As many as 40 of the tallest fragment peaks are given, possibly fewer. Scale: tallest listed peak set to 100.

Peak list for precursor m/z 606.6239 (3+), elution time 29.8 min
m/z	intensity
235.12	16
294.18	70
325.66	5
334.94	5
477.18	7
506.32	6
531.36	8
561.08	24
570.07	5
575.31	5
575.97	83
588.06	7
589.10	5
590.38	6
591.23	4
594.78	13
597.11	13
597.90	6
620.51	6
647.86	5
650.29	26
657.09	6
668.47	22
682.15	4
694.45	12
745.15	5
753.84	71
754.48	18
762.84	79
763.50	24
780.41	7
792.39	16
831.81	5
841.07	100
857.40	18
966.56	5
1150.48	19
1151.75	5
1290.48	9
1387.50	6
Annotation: 235.12 = b2, 294.18 = y2, 334.94 = b6 2+, 506.32 = y4, 561.08 = y15 3+, 575.97 = y10 2+, 620.51 = y5, 647.86 = b12-H2O 2+, 650.29 = b6-H2O, 657.09 = b12 2+, 668.47 = b6, 682.15 = y12 2+, 753.84 = b14-H2O 2+, 762.84 = b14 2+, 780.41 = y6, 792.39 = y14 2+, 841.07 = y15 2+, 966.56 = y8, 1150.48 = y10
Plausible peptides:
* HPSK(+6.02)PDPSGEC(+57.02)NPDLR(+6.02) - 99%
PTMs: a heavy SILAC label on K4, carbamidomethylation on C11 and a heavy SILAC label on R16
Elemental formula: C62[13C]12H116N24O27S
Calculated mass: 1816.8565 Da
Mass error: -3.6 ppm
Intensity explained: 76%
Bonds covered: 9 of 15
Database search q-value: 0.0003
Protein: Histone-binding protein RBBP4 (Rbbp4, Q60972)
Taxon: Mus musculus
Order not fixed by the main ion series: S3-K4, P5-D6, P7-S8, G9-E10, P13-D14, L15-R16

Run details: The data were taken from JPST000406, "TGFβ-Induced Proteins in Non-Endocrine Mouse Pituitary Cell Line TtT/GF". organism=Mus musculus. Sample conditions: strain: TtT/GF; material: cultured cells; silac mix: vehicle (light) and TGFβ (heavy); fraction: fraction 6. Enzyme: trypsin. The peptides were measured on LTQ Orbitrap. Fragment m/z values are accurate only to about 0.5.